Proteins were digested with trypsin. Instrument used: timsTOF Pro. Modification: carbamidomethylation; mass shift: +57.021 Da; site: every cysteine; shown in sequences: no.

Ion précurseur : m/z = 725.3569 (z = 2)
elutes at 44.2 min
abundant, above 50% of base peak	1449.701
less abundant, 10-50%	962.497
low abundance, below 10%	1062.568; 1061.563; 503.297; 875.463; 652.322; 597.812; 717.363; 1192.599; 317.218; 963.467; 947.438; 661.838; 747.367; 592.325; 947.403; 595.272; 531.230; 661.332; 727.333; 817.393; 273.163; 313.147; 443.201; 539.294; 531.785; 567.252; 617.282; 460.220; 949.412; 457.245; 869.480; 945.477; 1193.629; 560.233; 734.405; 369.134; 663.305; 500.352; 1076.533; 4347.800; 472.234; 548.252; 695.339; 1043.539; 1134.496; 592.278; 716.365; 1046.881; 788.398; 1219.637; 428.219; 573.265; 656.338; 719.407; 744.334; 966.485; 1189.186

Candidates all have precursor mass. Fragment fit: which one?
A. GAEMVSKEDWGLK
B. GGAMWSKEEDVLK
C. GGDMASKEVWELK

A, i.e. GAEMVSKEDWGLK. Looking at matched b and y ions, we get 10 for A, 0 for B and 1 for C.

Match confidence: 0.99
Peak identities: 317.218 = y(3)+ | 503.297 = y(4)+ | 747.367 = y(6)+ | 875.463 = y(7)+ | 962.497 = y(8)+ | 1061.563 = y(9)+ | 1192.599 = y(10)+ | 661.332 = y(11)++ | 947.403 = b(9)+ | 567.252 = b(10)++ | 945.477 = y(8)-NH3+ | 1043.539 = y(9)-H2O+ | 652.322 = y(11)-H2O++ | 1449.701 = parent+ | 661.838 = y(11)++ M+1 | 1062.568 = y(9)+ M+1